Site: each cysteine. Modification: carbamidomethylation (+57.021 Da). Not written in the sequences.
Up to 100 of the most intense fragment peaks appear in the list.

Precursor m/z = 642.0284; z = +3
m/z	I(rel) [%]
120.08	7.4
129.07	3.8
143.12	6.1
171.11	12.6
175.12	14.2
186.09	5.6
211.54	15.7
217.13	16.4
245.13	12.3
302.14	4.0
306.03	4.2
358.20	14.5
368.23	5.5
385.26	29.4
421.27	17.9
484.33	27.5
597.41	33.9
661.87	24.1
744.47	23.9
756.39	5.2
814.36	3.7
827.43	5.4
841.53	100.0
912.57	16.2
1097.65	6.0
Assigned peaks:
175.12: y1
385.26: y3
484.33: y4
597.41: y5
744.47: y6
841.53: y7
421.27: y7++
912.57: y8
1097.65: y10
171.11: b2
756.39: b7
827.43: b8
368.23: y3-NH3
143.12: a2
129.07: int AG
186.09: int NA
217.13: int PF-CO
245.13: int PF
302.14: int AET
120.08: F immonium
Candidate peptides:
- VAETLQNAGQAPFLVPLR: confident, 99%
Modified residues: none | Chemical formula: C87H142N24O25 | Monoisotopic mass: 1923.0578 Da | Intensity explained: 85% | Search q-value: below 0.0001 | Protein: Phosphatidate cytidyltransferase (BruAb1_1156, Q57CY9) | Species: Brucella abortus | Observed mass: 1923.063 Da

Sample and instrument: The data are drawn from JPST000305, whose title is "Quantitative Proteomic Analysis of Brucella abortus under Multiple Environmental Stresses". The sample was sourced from Brucella abortus. Cells were washed, sonicated in lysis buffer, then proteins were reduced, alkylated and trypsin-digested in solution. Nano-LC C18, 195 min gradient, Q Exactive HF, data-dependent top-15 HCD, label-free quantification with Proteome Discoverer/SEQUEST. Recorded for this sample: strain: 104-M; material: cells. Digestion of the proteins employed trypsin.